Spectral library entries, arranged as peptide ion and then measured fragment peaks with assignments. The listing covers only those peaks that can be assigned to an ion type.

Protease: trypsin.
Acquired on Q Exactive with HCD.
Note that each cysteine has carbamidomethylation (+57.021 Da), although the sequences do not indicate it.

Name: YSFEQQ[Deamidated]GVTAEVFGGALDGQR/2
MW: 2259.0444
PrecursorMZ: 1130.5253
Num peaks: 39
175.119 22 y1+
240.096 4 internal-EQ-H2O
258.108 7 internal-EQ
262.119 8 internal-FGG
277.117 10 internal-FE
360.198 43 y3+
380.160 9 b3-H2O+
405.175 7 internal-FEQ
475.228 14 y4+
492.206 4 internal-SFEQ
499.216 5 a4+
527.212 11 b4+
588.308 13 y5+
655.269 10 b5+
659.353 7 y6+
716.369 13 y7+
773.388 45 y8+
784.306 9 b6+
920.456 61 y9+
940.404 15 b8+
1019.525 35 y10+
1023.440 4 b9-H2O+
1041.446 6 b9+
1094.473 5 b10-H2O+
1112.496 10 b10+
1122.022 7 p-NH3++
1148.568 37 y11+
1219.605 45 y12+
1241.535 7 b11+
1320.651 100 y13+
1340.593 6 b12+
1419.720 17 y14+
1476.740 52 y15+
1587.778 6 y16-H2O+
1588.760 6 y16-NH3+
1605.792 26 y16+
1715.827 5 y17-H2O+
1716.807 5 y17-NH3+
1733.855 9 y17+
Confidence: very strong, 99%

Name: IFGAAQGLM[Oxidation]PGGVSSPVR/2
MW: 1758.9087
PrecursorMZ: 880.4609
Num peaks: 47
175.119 12 y1+
200.103 6 internal-AQ
233.165 10 a2+
261.159 7 b2+
276.134 7 internal-FGA
318.181 13 b3+
328.161 2 internal-GAAQ
347.171 11 internal-FGAA
361.224 5 a4+
371.239 9 y3+
389.218 8 b4+
432.261 8 a5+
441.244 2 y4-NH3+
446.208 3 internal-QGLM[Oxidation]
458.271 6 y4+
460.256 6 b5+
545.303 12 y5+
560.322 4 a6+
571.283 2 b6-NH3+
588.313 7 b6+
617.337 3 a7+
641.831 3 y13-H2O++
644.374 3 y6+
645.328 7 b7+
650.837 5 y13++
686.354 3 y14++
701.393 4 y7+
730.423 3 a8+
741.390 3 b8-NH3+
750.382 2 y16++
758.417 9 b8+
823.919 3 y17++
841.459 3 b9-CH4SO+
855.467 100 y9+
877.461 3 a9+
905.453 8 b9+
938.505 10 y10-CH4SO+
1002.502 28 b10+
1051.588 3 y11-CH4SO+
1108.614 14 y12-CH4SO+
1115.590 8 y11+
1172.608 33 y12+
1236.673 7 y13-CH4SO+
1300.667 16 y13+
1307.710 5 y14-CH4SO+
1371.698 12 y14+
1499.768 5 y16+
Confidence: very strong, 99%

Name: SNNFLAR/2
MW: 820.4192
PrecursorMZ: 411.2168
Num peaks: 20
60.045 32 a1+
86.097 100 immonium L/I
87.056 13 immonium N
112.087 2 immonium R-NH3
120.081 26 immonium F
158.092 12 y1-NH3+
159.094 2 y1-NH3+ isotope
174.087 6 a2+
175.119 41 y1+
184.072 2 b2-H2O+
185.055 14 b2-NH3+
202.082 28 b2+
229.130 2 y2-NH3+
246.156 30 y2+
299.099 2 b3-NH3+
316.124 3 b3+
359.240 21 y3+
506.308 20 y4+
603.325 6 y5-NH3+
620.352 19 y5+
Confidence: very strong, 98%

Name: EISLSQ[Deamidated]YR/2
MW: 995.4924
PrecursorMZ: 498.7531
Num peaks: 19
84.045 13 immonium E-H2O
86.097 100 immonium L/I
102.055 16 a1+
136.076 20 immonium Y
158.092 4 y1-NH3+
173.128 25 internal-IS-CO
175.119 24 y1+
183.112 2 internal-IS-H2O
201.123 12 internal-IS
215.139 65 a2+
225.122 11 b2-H2O+
243.132 10 b2+
312.155 11 b3-H2O+
338.182 20 y2+
467.220 8 y3+
554.255 56 y4+
667.340 13 y5+
736.366 4 y6-H2O+
754.372 56 y6+
Confidence: very strong, 99%